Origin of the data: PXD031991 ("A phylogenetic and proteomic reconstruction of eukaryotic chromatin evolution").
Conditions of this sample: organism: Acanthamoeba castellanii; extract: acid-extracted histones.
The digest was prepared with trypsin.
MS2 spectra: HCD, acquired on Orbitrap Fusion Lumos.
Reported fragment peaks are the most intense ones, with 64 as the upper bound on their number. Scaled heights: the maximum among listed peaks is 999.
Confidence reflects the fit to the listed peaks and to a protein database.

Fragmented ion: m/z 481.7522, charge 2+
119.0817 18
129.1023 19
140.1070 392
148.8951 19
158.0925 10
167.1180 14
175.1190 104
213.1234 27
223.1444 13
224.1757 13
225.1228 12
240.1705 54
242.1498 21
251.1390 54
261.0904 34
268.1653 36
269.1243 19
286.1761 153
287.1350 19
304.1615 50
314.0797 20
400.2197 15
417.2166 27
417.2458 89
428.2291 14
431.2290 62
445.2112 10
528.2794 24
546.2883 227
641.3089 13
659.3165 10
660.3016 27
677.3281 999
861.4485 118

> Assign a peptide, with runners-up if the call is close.
#1 TK(+56.03)MEIER [0.90]

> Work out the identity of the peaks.
mz,ion
175.1190,y1
304.1615,y2
417.2458,y3
546.2883,y4
677.3281,y5
861.4485,y6
431.2290,y6^2
286.1761,b2
417.2166,b3
158.0925,y1-NH3
287.1350,y2-NH3
400.2197,y3-NH3
528.2794,y4-H2O
659.3165,y5-H2O
660.3016,y5-NH3
268.1653,b2-H2O
261.0904,internal ME
445.2112,internal K(+56.03)ME

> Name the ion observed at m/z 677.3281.
Identity of m/z 677.3281: y5 - the last 5 residues (MEIER), charge 1+.

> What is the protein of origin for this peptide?
Putative SirA family protein (NVIE_008180, A0A060HIA9, Nitrososphaera viennensis), residues 29 to 35.

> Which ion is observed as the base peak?
It is y5 at m/z 677.3281: the last 5 residues (MEIER), charge 1+.

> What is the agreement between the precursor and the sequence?
By calculation the m/z is 481.7524, which means an error of -0.4 ppm.